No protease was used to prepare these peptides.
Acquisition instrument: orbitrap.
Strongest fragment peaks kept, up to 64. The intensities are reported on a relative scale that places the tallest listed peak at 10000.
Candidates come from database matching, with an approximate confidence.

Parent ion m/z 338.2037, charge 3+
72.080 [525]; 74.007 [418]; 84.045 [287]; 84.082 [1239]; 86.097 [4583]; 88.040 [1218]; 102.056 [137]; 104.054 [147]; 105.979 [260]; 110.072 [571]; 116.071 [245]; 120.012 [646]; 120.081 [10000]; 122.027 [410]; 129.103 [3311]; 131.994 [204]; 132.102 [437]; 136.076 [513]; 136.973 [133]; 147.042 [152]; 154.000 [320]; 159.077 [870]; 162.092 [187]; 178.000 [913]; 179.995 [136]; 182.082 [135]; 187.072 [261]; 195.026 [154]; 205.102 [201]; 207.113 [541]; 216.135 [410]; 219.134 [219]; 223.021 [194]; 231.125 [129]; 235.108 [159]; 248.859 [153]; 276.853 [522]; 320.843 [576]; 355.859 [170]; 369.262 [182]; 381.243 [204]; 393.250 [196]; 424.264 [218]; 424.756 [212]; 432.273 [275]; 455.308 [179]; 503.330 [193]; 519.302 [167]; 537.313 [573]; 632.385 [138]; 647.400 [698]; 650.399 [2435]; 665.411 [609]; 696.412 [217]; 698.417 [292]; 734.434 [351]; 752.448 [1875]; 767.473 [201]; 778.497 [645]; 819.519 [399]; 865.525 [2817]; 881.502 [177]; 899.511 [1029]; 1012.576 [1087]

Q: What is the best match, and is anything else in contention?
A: FSKFRKSL (highly likely, 95%)

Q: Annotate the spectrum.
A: 84.082 [K-NH3 immonium], 86.097 [L/I immonium], 120.081 [F immonium], 132.102 [y1], 207.113 [a2], 216.135 [int. SK], 219.134 [y2], 235.108 [b2], 381.243 [y6-NH3++], 424.264 [y7-H2O++], 424.756 [y7-NH3++], 432.273 [int. KFR], 503.330 [y4], 519.302 [int. SKFR], 632.385 [y5-H2O], 650.399 [y5], 778.497 [y6], 865.525 [y7], 881.502 [b7]

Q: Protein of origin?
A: Squalene monooxygenase (SQLE, Q14534), residues 288 to 295.

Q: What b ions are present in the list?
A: b2 and b7.

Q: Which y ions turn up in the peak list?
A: y1, y2, y4, y5, y6 and y7.

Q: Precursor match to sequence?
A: The calculated m/z is 338.2028, so the error is +2.7 ppm.